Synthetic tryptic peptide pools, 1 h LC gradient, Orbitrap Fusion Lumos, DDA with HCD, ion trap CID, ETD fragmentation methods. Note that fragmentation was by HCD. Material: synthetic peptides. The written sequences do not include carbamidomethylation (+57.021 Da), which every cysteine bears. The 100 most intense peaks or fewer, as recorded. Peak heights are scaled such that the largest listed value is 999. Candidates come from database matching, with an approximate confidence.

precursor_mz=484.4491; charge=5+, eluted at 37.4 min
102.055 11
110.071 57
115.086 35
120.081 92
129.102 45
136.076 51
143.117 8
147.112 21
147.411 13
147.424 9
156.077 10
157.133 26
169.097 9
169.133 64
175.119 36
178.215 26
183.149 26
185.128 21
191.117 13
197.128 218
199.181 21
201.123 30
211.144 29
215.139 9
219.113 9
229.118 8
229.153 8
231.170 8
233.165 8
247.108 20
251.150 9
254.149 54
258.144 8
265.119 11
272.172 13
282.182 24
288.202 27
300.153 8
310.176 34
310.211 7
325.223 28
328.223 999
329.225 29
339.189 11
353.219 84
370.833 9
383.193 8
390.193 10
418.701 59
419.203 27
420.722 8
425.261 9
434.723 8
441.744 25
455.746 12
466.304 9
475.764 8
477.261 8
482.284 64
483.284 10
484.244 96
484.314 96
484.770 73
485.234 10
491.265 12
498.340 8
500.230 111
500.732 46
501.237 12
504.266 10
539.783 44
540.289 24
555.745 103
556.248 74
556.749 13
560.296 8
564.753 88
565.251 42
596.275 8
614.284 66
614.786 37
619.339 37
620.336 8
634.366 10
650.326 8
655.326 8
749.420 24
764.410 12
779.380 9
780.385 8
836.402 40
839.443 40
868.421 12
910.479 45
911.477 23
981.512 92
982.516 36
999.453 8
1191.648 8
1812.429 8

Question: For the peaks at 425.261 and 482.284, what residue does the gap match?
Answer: Observed 57.023, residue mass 57.021, matched to glycine (G).

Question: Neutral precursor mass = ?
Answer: The m/z less the proton mass (1.00728), all multiplied by 5, is 2417.209 Da.

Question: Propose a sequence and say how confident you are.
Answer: AAIQLHEFAPLVEYGCHGHLR (99%)

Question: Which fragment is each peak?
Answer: y1+ = 175.119; y2+ = 288.202; y3+ = 425.261; y4+ = 482.284; y5+ = 619.339; y5++ = 310.176; y6+ = 779.380; y6++ = 390.193; y7+ = 836.402; y7++ = 418.701; y8+ = 999.453; y8++ = 500.230; y9++ = 564.753; y10++ = 614.284; b6+ = 634.366; b8+ = 910.479; b8++ = 455.746; b9+ = 981.512; b9++ = 491.265; b10++ = 539.783; b11+ = 1191.648; y9-H2O++ = 555.745; a2+ = 115.086; int(APL) = 282.182; int(PLV) = 310.211; immonium E = 102.055; immonium H = 110.071; immonium F = 120.081; immonium Y = 136.076; y7++ M+1 = 419.203; y4+ M+1 = 483.284; y8++ M+1 = 500.732; y8++ M+2 = 501.237; b10++ M+1 = 540.289; y9-H2O++ M+1 = 556.248; y9-H2O++ M+2 = 556.749; y9++ M+1 = 565.251; y10++ M+1 = 614.786; y5+ M+1 = 620.336; y6+ M+1 = 780.385; b8+ M+1 = 911.477; b9+ M+1 = 982.516